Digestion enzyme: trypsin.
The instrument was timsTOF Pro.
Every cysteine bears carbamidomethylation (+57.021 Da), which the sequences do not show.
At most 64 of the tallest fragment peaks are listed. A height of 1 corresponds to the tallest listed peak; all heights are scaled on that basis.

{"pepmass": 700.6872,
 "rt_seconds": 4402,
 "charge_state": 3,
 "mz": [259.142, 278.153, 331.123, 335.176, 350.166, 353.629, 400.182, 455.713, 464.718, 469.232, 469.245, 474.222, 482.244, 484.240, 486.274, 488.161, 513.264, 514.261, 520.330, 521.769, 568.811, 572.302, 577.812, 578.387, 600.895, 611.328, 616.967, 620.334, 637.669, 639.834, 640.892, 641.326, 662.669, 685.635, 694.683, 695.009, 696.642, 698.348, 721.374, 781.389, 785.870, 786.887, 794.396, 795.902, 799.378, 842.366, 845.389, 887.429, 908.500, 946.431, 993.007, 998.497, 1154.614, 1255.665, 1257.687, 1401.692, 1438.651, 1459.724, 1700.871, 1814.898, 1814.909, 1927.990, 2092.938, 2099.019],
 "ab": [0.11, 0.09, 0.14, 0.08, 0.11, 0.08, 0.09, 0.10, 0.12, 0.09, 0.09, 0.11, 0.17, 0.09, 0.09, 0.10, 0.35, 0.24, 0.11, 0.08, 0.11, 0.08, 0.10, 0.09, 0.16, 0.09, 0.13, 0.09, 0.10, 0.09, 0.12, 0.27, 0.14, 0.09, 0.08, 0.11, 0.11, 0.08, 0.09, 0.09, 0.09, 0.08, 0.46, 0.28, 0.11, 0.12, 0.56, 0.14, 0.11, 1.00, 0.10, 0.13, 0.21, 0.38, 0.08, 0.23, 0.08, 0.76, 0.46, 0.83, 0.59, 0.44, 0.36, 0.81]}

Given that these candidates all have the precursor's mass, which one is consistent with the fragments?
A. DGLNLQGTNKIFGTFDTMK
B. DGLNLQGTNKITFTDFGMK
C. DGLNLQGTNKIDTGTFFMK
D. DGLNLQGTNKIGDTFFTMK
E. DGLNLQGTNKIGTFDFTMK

DGLNLQGTNKITFTDFGMK, candidate B. For the b and y ions, the match counts are 15 for A, 18 for B, 14 for C, 14 for D and 14 for E.

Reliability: secure, 99%
Identified fragments:
y2	278.15
y3	335.18
y4	482.24
y7	845.39
y8	946.43
y13	1459.72
y14²⁺	794.40
y15	1700.87
y16	1814.91
y17	1927.99
y18²⁺	993.01
b4	400.18
b5	513.26
b6	641.33
b7	698.35
b11	1154.61
b11²⁺	577.81
b12	1255.67
y8-H2O²⁺	464.72
b8-H2O	781.39
b11-H2O²⁺	568.81
precursor-H2O³⁺	694.68
precursor-NH3³⁺	695.01